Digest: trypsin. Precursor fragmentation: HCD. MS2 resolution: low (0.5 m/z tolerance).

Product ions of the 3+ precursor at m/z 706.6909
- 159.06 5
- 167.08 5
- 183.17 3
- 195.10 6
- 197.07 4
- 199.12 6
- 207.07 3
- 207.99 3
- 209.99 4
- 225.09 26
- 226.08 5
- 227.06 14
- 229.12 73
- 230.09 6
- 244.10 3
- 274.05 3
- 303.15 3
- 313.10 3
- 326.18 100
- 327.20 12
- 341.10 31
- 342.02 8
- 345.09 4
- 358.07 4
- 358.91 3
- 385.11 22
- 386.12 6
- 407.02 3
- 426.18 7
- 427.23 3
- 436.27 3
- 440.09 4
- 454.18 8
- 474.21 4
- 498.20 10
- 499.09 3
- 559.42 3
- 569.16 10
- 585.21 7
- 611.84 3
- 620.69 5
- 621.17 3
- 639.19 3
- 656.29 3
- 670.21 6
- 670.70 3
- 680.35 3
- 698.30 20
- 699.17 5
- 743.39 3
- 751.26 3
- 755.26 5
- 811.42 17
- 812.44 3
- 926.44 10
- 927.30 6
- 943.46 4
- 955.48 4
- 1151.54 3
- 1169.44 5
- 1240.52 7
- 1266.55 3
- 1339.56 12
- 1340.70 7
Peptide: SHC[Carbamidomethyl]IAEIDKDAVPENLPPL, confident
Modified residues: carbamidomethylation on C3
Calculated monoisotopic mass: 2117.0463 Da
Explained intensity: 63%
Residues whose order the peaks leave open: S1-H2, I7-D8, K9-D10, P13-L16, P18-L19
Fragment matches: 197.07 a_2; 207.07 b_2-H2O; 225.09 b_2; 229.12 y_2; 326.18 y_3; 385.11 b_3; 386.12 b_3 isotope; 498.20 b_4; 499.09 b_4 isotope; 569.16 b_5; 585.21 b_10++; 620.69 b_11++; 680.35 b_6-H2O; 698.30 b_6; 699.17 b_6 isotope; 811.42 b_7 or y_15++; 926.44 b_8; 927.30 b_8 isotope; 1151.54 b_10-H2O; 1169.44 b_10; 1240.52 b_11; 1339.56 b_12; 1340.70 b_12 isotope